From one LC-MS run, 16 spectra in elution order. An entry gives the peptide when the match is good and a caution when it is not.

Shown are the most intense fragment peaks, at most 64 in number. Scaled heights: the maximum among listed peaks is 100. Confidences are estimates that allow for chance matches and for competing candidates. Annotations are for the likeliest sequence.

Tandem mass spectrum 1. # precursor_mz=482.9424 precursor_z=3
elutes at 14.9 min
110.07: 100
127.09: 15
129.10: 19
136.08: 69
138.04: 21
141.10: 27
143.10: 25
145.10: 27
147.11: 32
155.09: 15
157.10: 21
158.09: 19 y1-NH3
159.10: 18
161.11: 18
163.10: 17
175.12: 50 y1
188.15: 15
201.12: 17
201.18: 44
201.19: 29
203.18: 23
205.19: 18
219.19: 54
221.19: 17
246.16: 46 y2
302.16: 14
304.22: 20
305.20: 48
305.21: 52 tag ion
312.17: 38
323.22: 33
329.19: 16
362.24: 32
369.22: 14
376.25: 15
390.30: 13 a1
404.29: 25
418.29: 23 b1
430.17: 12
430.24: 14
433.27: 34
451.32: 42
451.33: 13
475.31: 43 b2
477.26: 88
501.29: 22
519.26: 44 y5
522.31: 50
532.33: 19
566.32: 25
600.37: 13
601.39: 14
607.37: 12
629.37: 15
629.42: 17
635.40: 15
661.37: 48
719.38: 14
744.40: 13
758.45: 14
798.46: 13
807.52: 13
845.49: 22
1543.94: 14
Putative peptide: [iTRAQ8plex]-IGPGVSISAN[Deamidated]AR
Confidence: toss-up, 60%
Lower-ranked matches: anything else - toss-up, 40%

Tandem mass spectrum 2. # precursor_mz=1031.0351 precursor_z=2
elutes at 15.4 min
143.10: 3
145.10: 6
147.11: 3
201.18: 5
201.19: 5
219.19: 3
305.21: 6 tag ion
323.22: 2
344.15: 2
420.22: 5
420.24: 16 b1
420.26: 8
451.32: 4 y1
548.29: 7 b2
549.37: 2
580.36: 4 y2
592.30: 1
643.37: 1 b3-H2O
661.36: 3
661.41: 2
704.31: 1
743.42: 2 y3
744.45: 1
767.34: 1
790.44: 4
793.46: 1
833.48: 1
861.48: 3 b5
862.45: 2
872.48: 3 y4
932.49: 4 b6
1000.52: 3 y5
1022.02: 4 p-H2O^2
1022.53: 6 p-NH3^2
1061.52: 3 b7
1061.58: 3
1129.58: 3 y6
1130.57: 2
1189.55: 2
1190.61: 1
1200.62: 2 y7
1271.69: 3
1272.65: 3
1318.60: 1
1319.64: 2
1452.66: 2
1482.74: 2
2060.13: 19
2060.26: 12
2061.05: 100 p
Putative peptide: [iTRAQ8plex]-N[Deamidated]QIEAAEQEYEK[iTRAQ8plex]
Confidence: near certain, 99%
Modified residues: an iTRAQ 8-plex tag on the N-terminus, deamidation on N1 and an iTRAQ 8-plex tag on K12
Chemical formula: C75[13C]14H141N21[15N]2O32
Precursor mass error: +1.6 ppm

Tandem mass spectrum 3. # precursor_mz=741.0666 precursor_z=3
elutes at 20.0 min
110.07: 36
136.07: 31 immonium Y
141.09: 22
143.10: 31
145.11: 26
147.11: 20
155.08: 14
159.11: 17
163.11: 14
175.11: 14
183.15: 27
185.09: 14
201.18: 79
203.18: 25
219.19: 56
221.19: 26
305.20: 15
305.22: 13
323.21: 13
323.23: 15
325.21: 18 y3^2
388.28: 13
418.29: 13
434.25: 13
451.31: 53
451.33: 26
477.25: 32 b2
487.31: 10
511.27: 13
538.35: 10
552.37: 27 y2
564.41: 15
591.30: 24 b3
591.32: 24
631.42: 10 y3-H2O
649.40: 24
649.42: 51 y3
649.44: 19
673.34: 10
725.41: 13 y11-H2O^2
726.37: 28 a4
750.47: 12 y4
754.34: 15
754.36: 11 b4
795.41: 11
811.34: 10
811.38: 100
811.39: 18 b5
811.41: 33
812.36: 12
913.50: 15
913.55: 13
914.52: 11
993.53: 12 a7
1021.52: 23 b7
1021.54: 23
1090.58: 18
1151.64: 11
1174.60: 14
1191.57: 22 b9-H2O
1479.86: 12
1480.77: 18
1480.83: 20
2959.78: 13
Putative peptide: [iTRAQ8plex]-GDNYGPISTVYTPTK[iTRAQ8plex]
Confidence: near certain, 99%
Modified residues: an iTRAQ 8-plex tag on the N-terminus and an iTRAQ 8-plex tag on K15
Chemical formula: C86[13C]14H157N23[15N]2O31
Precursor mass error: -4.9 ppm

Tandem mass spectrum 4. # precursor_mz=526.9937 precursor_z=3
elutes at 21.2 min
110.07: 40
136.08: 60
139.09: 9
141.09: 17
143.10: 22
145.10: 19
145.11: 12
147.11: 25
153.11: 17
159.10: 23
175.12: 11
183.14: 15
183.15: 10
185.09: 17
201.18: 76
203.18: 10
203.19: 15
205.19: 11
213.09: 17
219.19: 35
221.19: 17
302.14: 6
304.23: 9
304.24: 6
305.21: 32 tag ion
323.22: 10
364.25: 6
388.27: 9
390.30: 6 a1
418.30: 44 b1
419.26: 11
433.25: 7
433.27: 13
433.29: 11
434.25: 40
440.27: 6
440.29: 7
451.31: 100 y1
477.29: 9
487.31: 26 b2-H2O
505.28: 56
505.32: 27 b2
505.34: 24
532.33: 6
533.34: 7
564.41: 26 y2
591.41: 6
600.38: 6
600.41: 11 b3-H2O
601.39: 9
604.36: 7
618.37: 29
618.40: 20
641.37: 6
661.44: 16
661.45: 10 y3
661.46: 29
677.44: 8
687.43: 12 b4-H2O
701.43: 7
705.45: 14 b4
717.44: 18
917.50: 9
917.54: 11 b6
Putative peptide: [iTRAQ8plex]-LSLSPDPIK[iTRAQ8plex] isolated at M+1
Confidence: near certain, 99%
Modified residues: an iTRAQ 8-plex tag on the N-terminus and an iTRAQ 8-plex tag on K9
Chemical formula: C58[13C]14H124N16[15N]2O20

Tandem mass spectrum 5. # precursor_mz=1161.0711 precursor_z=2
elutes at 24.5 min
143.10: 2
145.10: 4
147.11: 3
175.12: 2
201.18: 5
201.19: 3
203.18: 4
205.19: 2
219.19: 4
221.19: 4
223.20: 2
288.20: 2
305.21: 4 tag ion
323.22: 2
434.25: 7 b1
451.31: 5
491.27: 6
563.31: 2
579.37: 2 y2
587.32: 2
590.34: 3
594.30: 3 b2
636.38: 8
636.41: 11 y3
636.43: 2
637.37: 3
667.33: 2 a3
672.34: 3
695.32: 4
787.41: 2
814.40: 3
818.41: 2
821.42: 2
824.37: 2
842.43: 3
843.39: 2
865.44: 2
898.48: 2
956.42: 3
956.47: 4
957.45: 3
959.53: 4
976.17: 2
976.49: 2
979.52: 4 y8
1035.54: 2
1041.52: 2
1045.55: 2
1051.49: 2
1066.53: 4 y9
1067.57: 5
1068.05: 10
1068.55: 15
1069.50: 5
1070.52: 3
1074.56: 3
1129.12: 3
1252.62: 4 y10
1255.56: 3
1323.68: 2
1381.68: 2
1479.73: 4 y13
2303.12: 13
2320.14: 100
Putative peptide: [iTRAQ8plex]-EC[Carbamidomethyl]TFGGIWSGGGGN[Deamidated]GQK[iTRAQ8plex]
Confidence: likely, 75%
Lower-ranked matches: anything else - long shot, 25%

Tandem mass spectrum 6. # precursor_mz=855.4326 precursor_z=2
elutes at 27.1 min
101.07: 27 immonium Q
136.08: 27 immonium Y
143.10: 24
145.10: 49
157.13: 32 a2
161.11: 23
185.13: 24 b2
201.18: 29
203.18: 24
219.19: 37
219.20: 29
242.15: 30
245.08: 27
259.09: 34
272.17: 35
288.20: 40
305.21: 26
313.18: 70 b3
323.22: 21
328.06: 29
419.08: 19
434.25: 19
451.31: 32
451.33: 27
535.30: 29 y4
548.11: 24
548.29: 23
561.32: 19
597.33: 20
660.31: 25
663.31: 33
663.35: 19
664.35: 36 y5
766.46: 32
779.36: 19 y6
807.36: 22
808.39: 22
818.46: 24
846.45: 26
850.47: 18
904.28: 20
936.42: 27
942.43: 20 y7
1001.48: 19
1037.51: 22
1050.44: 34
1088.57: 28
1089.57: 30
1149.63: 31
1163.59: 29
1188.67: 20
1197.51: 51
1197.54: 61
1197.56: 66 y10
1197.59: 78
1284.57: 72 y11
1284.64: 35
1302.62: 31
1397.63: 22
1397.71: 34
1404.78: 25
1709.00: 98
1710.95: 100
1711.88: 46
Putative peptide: ALQISPGTYDENVFR
Confidence: near certain, 99%
Modified residues: none
Chemical formula: C76H116N20O25
Precursor mass error: +5.0 ppm

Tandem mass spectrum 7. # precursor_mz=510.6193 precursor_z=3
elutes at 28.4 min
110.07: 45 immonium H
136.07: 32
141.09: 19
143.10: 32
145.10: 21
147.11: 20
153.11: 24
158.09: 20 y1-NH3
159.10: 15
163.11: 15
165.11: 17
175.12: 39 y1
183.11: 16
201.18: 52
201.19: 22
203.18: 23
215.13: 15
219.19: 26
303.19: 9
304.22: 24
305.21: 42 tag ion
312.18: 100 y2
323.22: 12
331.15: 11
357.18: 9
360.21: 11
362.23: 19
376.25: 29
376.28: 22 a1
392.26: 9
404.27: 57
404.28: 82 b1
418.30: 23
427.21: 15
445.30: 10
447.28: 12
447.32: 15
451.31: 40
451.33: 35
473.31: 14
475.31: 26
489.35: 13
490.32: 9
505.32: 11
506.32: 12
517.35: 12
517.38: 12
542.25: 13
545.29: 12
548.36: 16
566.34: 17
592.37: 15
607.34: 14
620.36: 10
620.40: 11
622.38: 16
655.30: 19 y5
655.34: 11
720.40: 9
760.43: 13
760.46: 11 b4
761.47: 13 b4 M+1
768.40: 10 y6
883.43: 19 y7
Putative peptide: [iTRAQ8plex]-VLQDIIDDHR isolated at M+2
Confidence: near certain, 99%
Modified residues: an iTRAQ 8-plex tag on the N-terminus
Chemical formula: C59[13C]7H110N19[15N]O21

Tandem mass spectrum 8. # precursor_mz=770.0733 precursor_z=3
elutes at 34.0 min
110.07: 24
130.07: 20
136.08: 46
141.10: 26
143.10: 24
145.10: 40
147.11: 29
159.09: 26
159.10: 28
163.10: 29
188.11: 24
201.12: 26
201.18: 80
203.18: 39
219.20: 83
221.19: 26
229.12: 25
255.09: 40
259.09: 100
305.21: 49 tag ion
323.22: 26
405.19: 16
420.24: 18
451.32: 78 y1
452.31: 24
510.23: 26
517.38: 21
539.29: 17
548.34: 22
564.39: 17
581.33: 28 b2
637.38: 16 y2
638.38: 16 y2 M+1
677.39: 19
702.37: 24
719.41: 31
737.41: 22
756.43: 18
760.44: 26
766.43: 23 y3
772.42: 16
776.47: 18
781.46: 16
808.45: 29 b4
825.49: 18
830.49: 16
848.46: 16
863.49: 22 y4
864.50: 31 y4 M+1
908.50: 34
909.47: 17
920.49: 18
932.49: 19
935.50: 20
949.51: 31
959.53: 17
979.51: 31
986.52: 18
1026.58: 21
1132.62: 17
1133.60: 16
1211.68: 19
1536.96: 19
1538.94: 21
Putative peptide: [iTRAQ8plex]-EFINTAM[Oxidation]SIDPEWK[iTRAQ8plex] isolated at M+3
Confidence: toss-up, 55%
Lower-ranked matches: anything else - toss-up, 45%

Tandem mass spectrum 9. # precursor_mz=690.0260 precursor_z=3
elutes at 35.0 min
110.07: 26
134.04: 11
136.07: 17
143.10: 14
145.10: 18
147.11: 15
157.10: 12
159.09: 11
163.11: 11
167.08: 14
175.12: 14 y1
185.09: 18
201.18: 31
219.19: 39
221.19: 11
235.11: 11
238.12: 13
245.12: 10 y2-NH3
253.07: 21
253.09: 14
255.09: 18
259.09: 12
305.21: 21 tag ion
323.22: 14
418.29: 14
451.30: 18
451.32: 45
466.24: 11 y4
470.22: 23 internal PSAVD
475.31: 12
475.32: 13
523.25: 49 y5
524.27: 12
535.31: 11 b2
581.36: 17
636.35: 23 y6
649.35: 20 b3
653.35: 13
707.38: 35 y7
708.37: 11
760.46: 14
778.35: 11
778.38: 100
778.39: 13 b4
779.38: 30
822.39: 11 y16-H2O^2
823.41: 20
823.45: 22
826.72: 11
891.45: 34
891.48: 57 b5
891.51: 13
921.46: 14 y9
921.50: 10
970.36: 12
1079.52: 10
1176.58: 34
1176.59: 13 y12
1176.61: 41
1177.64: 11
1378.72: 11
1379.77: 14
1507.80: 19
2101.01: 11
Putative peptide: [iTRAQ8plex]-TENELPSAVDALGGFSR isolated at M+1
Confidence: near certain, 99%
Modified residues: an iTRAQ 8-plex tag on the N-terminus
Chemical formula: C82[13C]7H143N24[15N]O31

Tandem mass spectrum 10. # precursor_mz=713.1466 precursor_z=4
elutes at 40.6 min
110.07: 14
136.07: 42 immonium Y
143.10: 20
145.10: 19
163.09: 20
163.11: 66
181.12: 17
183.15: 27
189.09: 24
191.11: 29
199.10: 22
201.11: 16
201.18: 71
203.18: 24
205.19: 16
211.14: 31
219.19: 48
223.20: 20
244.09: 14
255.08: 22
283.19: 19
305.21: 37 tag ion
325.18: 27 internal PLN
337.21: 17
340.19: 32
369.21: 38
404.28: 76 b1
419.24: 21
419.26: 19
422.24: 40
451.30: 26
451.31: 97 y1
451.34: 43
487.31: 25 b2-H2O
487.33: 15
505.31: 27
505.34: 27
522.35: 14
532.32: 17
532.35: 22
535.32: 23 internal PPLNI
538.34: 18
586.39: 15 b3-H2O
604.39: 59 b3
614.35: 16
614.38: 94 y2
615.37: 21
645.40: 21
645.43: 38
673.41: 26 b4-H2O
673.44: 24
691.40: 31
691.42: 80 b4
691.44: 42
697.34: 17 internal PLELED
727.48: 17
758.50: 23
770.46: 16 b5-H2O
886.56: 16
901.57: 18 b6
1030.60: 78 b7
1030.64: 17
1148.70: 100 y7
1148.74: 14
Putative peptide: [iTRAQ8plex]-VTVSPLELEDANEPPLNIYK[iTRAQ8plex]
Confidence: very likely, 90%
Modified residues: an iTRAQ 8-plex tag on the N-terminus and an iTRAQ 8-plex tag on K20
Chemical formula: C115[13C]14H209N29[15N]2O40
Precursor mass error: -3.9 ppm

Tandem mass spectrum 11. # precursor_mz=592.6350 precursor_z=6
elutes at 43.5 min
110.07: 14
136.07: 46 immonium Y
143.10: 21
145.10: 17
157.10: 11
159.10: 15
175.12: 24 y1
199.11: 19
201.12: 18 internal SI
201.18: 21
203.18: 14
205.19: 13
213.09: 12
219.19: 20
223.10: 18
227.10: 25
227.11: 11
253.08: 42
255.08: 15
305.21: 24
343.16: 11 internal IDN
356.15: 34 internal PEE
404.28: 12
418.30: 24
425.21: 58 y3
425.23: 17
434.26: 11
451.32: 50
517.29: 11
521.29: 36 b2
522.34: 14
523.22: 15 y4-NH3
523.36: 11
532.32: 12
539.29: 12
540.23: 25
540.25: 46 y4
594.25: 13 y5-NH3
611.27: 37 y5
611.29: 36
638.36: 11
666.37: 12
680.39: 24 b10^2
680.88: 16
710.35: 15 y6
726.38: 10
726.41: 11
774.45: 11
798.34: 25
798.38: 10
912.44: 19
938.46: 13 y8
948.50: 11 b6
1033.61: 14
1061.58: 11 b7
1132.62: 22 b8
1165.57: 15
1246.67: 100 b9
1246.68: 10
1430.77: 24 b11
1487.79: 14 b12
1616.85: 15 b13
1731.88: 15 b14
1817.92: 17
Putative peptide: [iTRAQ8plex]-TDSRPSIANLAGEN[Deamidated]SIIDNLPEEVVAN[Deamidated]SYR
Confidence: long shot, 35%
Lower-ranked matches: [iTRAQ8plex]-TDSRPSIANLAGENSIIDN[Deamidated]LPEEVVAN[Deamidated]SYR - long shot, 30%; [iTRAQ8plex]-TDSRPSIANLAGENSIIDNLPEEVVAN[Deamidated]SYR isolated at M+1 - long shot, 30%

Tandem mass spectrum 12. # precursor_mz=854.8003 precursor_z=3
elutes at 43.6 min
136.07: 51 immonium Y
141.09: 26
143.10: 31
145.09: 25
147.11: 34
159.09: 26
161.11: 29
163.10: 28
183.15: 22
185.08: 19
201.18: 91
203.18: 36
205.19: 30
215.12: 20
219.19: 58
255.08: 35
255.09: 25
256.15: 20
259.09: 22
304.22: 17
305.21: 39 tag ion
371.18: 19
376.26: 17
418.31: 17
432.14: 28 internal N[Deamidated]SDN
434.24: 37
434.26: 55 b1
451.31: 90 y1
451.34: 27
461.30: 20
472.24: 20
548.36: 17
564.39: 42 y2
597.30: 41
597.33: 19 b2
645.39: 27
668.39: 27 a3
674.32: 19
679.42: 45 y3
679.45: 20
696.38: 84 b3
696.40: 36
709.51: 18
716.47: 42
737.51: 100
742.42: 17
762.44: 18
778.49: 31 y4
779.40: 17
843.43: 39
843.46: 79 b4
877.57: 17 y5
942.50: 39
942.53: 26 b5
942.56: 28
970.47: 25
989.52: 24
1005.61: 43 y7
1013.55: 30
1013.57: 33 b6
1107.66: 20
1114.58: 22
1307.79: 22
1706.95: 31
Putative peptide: [iTRAQ8plex]-EYVFVAN[Deamidated]SDNLGAVVDLK[iTRAQ8plex]
Confidence: toss-up, 50%
Lower-ranked matches: [iTRAQ8plex]-EYVFVANSDN[Deamidated]LGAVVDLK[iTRAQ8plex] - toss-up, 40%; [iTRAQ8plex]-EYVFVANSDNLGAVVDLK[iTRAQ8plex] isolated at M+1 - long shot, 5%

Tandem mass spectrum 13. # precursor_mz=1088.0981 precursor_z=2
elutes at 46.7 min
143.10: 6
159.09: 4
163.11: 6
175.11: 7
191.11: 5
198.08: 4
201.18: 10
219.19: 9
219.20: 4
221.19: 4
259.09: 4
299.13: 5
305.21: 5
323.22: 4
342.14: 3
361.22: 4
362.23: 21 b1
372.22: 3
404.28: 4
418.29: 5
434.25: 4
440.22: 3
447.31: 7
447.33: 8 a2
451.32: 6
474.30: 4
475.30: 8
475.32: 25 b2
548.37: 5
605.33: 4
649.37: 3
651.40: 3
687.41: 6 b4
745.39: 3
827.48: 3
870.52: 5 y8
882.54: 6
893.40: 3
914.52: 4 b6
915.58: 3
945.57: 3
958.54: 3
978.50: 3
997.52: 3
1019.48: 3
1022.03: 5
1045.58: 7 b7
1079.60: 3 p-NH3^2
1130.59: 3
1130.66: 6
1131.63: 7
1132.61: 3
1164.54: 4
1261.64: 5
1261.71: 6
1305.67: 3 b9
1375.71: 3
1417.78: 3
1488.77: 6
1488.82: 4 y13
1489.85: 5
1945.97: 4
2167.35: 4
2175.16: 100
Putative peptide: [iTRAQ8plex]-GIPN[Deamidated]NLMPYIQQVAVGR
Confidence: toss-up, 60%
Lower-ranked matches: anything else - toss-up, 40%

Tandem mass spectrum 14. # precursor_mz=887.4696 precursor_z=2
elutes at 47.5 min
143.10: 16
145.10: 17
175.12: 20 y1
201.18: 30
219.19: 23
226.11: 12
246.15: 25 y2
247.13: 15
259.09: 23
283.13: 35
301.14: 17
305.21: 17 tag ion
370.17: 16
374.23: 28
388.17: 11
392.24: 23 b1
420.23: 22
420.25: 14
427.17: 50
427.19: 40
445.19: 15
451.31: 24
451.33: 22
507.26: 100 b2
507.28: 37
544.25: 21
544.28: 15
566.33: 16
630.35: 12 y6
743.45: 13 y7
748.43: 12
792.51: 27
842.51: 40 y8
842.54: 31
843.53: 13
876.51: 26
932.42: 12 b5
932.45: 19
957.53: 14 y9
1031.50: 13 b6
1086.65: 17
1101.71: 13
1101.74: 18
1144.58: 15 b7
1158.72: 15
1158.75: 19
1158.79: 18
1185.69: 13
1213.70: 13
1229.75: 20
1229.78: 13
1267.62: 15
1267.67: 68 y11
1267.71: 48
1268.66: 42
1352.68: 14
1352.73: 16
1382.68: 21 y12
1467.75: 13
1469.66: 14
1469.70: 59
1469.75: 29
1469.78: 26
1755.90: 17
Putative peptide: [iTRAQ8plex]-SN[Deamidated]FYDVLLAAEAR
Confidence: near certain, 99%
Modified residues: an iTRAQ 8-plex tag on the N-terminus and deamidation on N2
Chemical formula: C73[13C]7H124N19[15N]O25
Precursor mass error: -0.3 ppm
Organism: Arachis hypogaea

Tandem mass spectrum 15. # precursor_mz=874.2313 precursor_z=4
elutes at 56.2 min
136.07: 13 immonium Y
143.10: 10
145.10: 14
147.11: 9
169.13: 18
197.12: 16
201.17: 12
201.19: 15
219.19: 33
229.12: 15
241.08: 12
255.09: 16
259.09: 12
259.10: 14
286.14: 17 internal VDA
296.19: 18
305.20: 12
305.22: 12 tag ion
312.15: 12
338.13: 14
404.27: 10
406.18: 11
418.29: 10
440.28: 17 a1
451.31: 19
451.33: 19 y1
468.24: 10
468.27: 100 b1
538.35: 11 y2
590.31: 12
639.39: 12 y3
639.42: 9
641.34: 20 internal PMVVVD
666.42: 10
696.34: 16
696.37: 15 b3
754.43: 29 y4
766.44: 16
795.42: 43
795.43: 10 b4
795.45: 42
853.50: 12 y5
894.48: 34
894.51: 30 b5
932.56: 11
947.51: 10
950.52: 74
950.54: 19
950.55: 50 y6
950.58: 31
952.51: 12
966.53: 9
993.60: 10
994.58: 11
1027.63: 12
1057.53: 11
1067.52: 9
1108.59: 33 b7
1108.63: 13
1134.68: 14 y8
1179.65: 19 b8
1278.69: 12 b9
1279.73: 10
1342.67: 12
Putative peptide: [iTRAQ8plex]-YPMVVVDAVEEEPVVIDGIAIPVDTSK[iTRAQ8plex] isolated at M+1
Confidence: near certain, 99%
Modified residues: an iTRAQ 8-plex tag on the N-terminus and an iTRAQ 8-plex tag on K27
Chemical formula: C144[13C]14H258N34[15N]2O49S

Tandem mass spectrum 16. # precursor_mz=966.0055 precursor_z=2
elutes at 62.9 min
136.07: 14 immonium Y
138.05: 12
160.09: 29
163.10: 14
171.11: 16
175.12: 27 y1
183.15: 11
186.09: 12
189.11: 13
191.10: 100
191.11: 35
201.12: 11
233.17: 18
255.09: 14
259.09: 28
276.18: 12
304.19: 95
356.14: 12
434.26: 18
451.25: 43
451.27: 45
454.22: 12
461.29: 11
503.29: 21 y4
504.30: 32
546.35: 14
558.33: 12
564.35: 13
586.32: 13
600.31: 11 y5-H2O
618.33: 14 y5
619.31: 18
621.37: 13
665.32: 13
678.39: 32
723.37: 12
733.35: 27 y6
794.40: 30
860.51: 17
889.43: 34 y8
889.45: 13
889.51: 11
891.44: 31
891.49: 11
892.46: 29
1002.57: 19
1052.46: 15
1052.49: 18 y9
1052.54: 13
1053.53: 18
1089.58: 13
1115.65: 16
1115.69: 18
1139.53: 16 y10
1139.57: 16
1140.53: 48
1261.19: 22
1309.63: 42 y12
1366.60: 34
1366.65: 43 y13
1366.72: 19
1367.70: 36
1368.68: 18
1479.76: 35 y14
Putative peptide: [iTRAQ8plex]-FIGGLSYGVDDQSLR
Confidence: near certain, 99%
Modified residues: an iTRAQ 8-plex tag on the N-terminus
Chemical formula: C79[13C]7H135N22[15N]O27
Precursor mass error: -7.2 ppm

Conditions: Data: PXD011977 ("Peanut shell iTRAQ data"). Source organism: Arachis hypogaea. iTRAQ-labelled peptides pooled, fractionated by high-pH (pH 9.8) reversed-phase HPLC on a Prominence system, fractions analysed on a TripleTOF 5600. Cleaved with trypsin. What were the spectra measured on? TripleTOF 5600.